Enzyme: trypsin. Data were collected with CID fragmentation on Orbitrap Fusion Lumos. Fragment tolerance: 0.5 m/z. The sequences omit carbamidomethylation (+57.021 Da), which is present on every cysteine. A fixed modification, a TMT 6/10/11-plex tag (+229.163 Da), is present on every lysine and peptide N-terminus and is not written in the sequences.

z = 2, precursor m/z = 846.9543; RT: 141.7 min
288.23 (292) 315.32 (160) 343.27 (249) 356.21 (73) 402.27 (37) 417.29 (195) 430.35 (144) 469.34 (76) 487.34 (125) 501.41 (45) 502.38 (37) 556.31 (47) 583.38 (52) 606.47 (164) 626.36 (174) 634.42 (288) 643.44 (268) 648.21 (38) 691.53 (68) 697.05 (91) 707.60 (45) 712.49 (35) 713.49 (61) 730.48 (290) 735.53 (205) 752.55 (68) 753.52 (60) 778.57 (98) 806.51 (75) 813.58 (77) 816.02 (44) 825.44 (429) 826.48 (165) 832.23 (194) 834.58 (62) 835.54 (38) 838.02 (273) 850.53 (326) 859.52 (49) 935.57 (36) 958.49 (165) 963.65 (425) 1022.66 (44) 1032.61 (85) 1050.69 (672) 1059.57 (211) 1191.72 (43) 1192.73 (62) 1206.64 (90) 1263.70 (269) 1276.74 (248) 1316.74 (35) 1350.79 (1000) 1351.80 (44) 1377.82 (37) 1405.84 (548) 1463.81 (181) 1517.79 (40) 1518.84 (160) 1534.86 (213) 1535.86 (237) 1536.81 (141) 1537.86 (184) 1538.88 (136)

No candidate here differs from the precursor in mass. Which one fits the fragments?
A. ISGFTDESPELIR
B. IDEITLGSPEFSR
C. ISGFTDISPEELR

The answer is C.

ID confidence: 99%
Fragment matches: y2 288.23, a1 315.32, b1 343.27, a2 402.27, y3 417.29, b2 430.35, b3-H2O 469.34, b3 487.34, a4 606.47, y5-NH3 626.36, b4 634.42, y5 643.44, a5 707.60, y6-H2O 712.49, y6-NH3 713.49, y6 730.48, b5 735.53, prec-H2O 2+ 838.02, b6 850.53, a7 935.57, y8 958.49, b7 963.65, a8 1022.66, b8-H2O 1032.61, b8 1050.69, y9 1059.57, y10 1206.64, y11 1263.70, b10 1276.74, y12 1350.79, y12 isotope 1351.80, a11 1377.82, b11 1405.84, b12 1518.84